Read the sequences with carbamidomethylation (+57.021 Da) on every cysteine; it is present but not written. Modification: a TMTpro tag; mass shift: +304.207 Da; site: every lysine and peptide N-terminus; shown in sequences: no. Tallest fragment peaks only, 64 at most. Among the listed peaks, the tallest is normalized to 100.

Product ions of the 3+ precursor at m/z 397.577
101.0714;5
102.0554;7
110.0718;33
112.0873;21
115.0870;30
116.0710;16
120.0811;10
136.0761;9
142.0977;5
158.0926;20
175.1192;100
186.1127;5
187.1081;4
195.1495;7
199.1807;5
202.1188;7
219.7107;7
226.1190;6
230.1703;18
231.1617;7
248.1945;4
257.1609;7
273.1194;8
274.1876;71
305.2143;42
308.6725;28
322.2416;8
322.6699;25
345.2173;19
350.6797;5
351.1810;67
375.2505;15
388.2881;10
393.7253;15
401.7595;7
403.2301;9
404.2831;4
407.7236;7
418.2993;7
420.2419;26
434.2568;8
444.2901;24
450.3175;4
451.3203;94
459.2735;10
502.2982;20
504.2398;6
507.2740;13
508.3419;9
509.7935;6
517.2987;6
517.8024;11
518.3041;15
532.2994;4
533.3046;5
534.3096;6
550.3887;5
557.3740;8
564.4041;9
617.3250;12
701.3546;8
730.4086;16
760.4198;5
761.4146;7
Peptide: RLIDDVR
Certainty: 0.70
Next best: RLDVIDR (0.15)
More than one sequence is compatible with the scan.
Interpreted peaks for the leading candidate:
112.0873 immonium R-NH3
158.0926 y1-NH3
175.1192 y1
231.1617 b1++
257.1609 y2-NH3
274.1876 y2
305.2143 cleaved tag
401.7595 b4++
459.2735 b5++
504.2398 y4
557.3740 b2-NH3
617.3250 y5
730.4086 y6

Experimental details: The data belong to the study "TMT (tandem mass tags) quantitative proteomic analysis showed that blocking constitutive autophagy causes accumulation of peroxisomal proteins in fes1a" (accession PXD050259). Sample from Arabidopsis thaliana. The peptides come from proteins digested with trypsin. Instrument used: Q Exactive HF. Fragmentation used: HCD.